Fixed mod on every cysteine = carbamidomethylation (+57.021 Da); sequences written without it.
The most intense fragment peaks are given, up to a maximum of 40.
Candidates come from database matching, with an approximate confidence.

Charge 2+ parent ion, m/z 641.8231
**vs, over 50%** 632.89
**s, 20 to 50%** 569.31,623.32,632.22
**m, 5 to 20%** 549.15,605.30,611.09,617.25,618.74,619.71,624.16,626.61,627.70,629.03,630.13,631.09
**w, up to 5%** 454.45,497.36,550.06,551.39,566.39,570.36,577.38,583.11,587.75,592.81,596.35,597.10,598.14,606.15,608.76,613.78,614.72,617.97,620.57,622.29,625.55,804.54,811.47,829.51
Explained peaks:
m/z 454.45: y4
m/z 804.54: y7
m/z 632.89: parent-H2O²⁺
ID: EGYENHVSTLK(+6.02)
Confidence: 0.30
Alternative assignments: other 0.70

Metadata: The sample is from Saccharomyces cerevisiae. Sample conditions: material: mother cells; treatment: alpha-factor synchronization; time: one cell cycle after G1 release; fraction: fraction 9. The proteins underwent trypsin digestion. Acquired on LTQ Orbitrap. Expect fragment mass errors of up to 0.5 m/z.